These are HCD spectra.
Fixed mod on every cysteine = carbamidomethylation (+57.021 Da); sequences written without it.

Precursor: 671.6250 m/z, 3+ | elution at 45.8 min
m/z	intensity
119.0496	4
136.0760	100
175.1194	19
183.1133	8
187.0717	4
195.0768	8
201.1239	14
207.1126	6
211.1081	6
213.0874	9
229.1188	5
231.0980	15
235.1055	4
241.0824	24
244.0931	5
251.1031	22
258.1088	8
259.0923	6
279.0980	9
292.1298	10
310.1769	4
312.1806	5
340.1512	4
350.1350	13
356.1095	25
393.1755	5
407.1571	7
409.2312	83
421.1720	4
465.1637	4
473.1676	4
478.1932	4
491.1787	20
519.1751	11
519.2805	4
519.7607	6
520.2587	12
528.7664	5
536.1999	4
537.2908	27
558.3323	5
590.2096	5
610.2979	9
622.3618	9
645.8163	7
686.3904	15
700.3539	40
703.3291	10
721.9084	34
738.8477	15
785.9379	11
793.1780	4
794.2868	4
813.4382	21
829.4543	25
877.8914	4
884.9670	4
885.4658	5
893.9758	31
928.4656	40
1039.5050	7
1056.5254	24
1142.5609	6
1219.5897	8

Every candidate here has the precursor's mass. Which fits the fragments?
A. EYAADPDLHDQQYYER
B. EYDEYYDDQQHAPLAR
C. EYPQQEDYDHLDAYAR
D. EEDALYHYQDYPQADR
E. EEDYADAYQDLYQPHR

Answer E: EEDYADAYQDLYQPHR. Matches (b and y ions) = 1 for A, 2 for B, 1 for C, 3 for D and 17 for E.

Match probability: 99%
Fragment annotation: Y immonium = 136.0760, y1+ = 175.1194, internal-AD = 187.0717, internal-DL-CO = 201.1239, internal-DL = 229.1188, a2+ = 231.0980, b2-H2O+ = 241.0824, internal-QD = 244.0931, internal-DY-CO = 251.1031, internal-ADA = 258.1088, b2+ = 259.0923, internal-DY = 279.0980, internal-YQ = 292.1298, y2+ = 312.1806, internal-DYA = 350.1350, b3-H2O+ = 356.1095, internal-YQD = 407.1571, y3+ = 409.2312, internal-YADA = 421.1720, internal-DYAD = 465.1637, internal-DAYQ = 478.1932, b4-H2O+ = 519.1751, y4-H2O+ = 519.2805, y8-H2O++ = 519.7607, y4-NH3+ = 520.2587, y8++ = 528.7664, y4+ = 537.2908, b5-H2O+ = 590.2096, y9++ = 610.2979, y10++ = 645.8163, y5+ = 700.3539, y11++ = 703.3291, y12++ = 738.8477, b7+ = 794.2868, y6+ = 813.4382, y14++ = 877.8914, y7+ = 928.4656, y8-NH3+ = 1039.5050, y8+ = 1056.5254, y9+ = 1219.5897